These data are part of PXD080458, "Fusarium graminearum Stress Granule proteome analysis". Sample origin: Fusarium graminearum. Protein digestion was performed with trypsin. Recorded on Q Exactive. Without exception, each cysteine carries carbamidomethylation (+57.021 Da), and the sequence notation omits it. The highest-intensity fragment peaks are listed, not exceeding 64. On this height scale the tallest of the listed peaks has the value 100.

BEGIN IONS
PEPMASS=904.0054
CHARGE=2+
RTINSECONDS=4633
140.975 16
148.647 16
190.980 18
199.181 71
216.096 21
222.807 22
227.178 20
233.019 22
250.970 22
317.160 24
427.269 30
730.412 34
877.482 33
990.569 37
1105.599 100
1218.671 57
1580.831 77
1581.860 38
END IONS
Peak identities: 730.412 -> y6, 877.482 -> y7 +F, 990.569 -> y8 +L, 1105.599 -> y9 +D, 1218.671 -> y10 +I, 1580.831 -> y14, 227.178 -> b2 +II, 199.181 -> a2
Peptide: IIGGTFIDLFEIEALR, probability 90%
Calculated mass: 1805.9927 Da; Cleavages seen: 6 of 15; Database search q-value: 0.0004; Measured neutral mass: 1805.996 Da